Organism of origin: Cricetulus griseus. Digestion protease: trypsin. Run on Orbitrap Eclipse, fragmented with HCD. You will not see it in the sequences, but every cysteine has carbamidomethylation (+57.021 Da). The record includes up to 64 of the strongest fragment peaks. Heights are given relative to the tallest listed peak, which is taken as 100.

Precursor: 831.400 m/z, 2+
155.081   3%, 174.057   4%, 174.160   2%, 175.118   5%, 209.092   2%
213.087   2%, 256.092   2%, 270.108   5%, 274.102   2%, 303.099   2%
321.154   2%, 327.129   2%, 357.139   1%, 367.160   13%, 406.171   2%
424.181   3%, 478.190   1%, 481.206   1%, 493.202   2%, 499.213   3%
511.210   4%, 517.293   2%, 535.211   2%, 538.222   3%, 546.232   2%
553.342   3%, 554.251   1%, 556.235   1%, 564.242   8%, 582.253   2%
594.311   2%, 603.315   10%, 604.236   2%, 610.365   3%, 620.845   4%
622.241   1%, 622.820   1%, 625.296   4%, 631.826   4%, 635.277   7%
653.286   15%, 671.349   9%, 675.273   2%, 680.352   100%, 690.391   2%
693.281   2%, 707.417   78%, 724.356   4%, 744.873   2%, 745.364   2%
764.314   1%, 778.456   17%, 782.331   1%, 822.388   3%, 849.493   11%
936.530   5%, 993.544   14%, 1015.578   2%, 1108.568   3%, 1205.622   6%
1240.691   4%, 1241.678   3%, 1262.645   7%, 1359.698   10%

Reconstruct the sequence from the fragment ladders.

Neutral precursor mass: 1660.785 Da, from m/z 831.400 at charge 2+.

y series, read from the C-terminus, starting from water plus a proton (19.018):
y1 175.118: +156.100 = R
y ion 553.342: +378.224 = unidentified residues
y ion 610.365: +57.023 = G
y ion 707.417: +97.052 = P
y ion 778.456: +71.039 = A
y ion 849.493: +71.037 = A
y ion 936.530: +87.037 = S
y ion 993.544: +57.014 = G
y ion 1108.568: +115.024 = D
y ion 1205.622: +97.054 = P
y ion 1262.645: +57.023 = G
y ion 1359.698: +97.053 = P
Interval from the last y ion to the full peptide (MH+): 302.09 = unidentified residues

In the b series, reading runs from the N-terminus and begins at a proton (1.007):
b1 174.057: +173.050 = M with the terminal +42.01
b2 303.099: +129.042 = E

Sequence with mass gaps: (+42.01)-MEPGPDGSAAPG<378.224>R.

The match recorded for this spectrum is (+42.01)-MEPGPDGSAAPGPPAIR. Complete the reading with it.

378.224 = PPAI (calculated 378.227)
Total: 1660.788 Da calculated, 1660.785 Da from the precursor.

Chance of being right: 99%
Assigned peaks: 175.12 y1, 553.34 y5, 610.37 y6, 707.42 y7, 778.46 y8, 849.49 y9, 936.53 y10, 993.54 y11, 1108.57 y12, 1205.62 y13, 603.32 y13^2, 1262.65 y14, 631.83 y14^2, 1359.70 y15, 680.35 y15^2, 744.87 y16^2, 174.06 b1, 303.10 b2, 690.39 y7-17, 594.31 y13-18^2, 622.82 y14-18^2, 671.35 y15-18^2, 822.39 precursor-18^2, 155.08 PG internal, 213.09 PD internal, 270.11 GPD internal, 327.13 GPDG internal, 357.14 PDGS internal, 367.16 PGPD internal, 424.18 PGPDG internal, 499.21 PDGSAA internal, 511.21 PGPDGS internal